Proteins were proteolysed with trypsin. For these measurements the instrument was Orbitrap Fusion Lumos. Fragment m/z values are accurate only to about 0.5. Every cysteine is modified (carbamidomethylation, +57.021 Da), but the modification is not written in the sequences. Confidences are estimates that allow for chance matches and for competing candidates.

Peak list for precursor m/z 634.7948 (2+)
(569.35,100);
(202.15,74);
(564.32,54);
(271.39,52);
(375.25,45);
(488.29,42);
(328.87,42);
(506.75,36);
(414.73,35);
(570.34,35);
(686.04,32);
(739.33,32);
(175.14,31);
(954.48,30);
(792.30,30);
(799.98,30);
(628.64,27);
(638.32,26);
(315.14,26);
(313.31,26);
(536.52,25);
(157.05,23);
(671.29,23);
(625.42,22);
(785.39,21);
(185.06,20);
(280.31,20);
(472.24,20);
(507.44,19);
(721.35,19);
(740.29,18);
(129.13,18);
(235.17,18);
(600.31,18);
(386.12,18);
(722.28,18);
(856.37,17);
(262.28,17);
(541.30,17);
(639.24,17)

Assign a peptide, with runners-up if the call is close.
SNLAM[+15.9949]S[+79.9663]PPSIR (prob. 0.99)

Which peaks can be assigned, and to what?
* 157.05 = y(1)-H2O
* 175.14 = y(1)
* 185.06 = b(2)-NH3
* 202.15 = b(2)
* 315.14 = b(3)
* 375.25 = y(3)
* 386.12 = b(4)
* 472.24 = y(4)
* 569.35 = y(5)
* 570.34 = y(5) M+1
* 638.32 = y(6)-H3PO4
* 785.39 = y(7)-H3PO4
* 856.37 = y(8)-H3PO4
* 954.48 = y(8)

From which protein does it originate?
Adenylate cyclase (CYR1, P08678), residues 554 to 564.